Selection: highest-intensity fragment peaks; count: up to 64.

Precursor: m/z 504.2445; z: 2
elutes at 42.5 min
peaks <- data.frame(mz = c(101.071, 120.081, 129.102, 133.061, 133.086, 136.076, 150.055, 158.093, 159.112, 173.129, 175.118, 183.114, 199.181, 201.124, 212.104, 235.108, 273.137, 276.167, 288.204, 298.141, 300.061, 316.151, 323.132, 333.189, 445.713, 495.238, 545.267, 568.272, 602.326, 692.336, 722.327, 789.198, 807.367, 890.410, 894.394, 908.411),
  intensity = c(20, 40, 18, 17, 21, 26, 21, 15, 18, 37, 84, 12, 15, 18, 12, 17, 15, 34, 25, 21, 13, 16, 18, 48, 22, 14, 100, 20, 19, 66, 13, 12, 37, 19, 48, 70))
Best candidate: LSDFPDSAR, confident, 99%
Modifications: none
Chemical formula: C43H66N12O16
Calculated monoisotopic mass: 1006.4720 Da
Intensity explained: 56%
Bonds covered: 6 of 8
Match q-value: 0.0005
Order not shown by the fragments: P5-D6, S7-A8
Labelled peaks: {"545.267": "y5", "175.118": "y1", "692.336": "y6", "333.189": "y3", "894.394": "y8", "120.081": "Imm-F", "173.129": "a2", "807.367": "y7", "298.141": "b3-18", "201.124": "b2", "316.151": "b3", "273.137": "y5^2", "158.093": "y1-17", "495.238": "precursor-18^2", "183.114": "b2-18"}

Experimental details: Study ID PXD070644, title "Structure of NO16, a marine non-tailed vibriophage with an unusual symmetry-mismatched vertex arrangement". Species in the dataset: Vibrio anguillarum and Elsinorevirus NO16. Sample details: strain: NO16; material: purified virions; extract: S-Trap trypsin digestion; genome: MH730557. Proteins were cut into peptides with trypsin. For these measurements the instrument was Orbitrap Exploris 240 and fragmentation was done by HCD.